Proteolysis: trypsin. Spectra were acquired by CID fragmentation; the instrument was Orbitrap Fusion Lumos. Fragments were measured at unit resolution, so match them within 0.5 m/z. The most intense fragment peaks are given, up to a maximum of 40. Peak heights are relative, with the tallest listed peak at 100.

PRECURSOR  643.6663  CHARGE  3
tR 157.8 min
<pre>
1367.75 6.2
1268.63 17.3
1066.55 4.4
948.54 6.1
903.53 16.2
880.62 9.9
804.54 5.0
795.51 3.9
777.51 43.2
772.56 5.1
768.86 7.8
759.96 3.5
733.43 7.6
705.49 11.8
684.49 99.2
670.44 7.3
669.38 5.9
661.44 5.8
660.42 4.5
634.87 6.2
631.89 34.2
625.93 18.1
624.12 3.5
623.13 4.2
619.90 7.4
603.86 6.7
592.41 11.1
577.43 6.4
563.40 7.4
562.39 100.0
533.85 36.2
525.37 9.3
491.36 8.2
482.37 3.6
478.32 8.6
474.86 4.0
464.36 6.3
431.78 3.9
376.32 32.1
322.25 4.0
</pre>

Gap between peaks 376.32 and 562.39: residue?
The match is tryptophan (W): gap 186.07, residue mass 186.08.

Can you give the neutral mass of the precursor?
1927.977 Da, i.e. (m/z − 1.00728) × 3.

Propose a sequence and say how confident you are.
[+229.1629]-QGLDEMYSDVWK[+229.1629] - 99%

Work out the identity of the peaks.
376.32 [y1]; 533.85 [b7^2]; 562.39 [y2]; 563.40 [y2 iso1]; 577.43 [b8^2]; 625.93 [b9-18^2]; 661.44 [y3]; 684.49 [b10^2]; 772.56 [b5]; 777.51 [b11^2]; 903.53 [b6]; 1066.55 [b7]; 1268.63 [b9]; 1367.75 [b10]

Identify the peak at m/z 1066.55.
The signal at m/z 1066.55 corresponds to b7, namely the first 7 residues (QGLDEMY), charge 1+.

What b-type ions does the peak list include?
b5, b6, b7, b8, b9, b10 and b11.

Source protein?
RUN and FYVE domain-containing protein 1 (RUFY1, Q96T51), residues 394 to 405.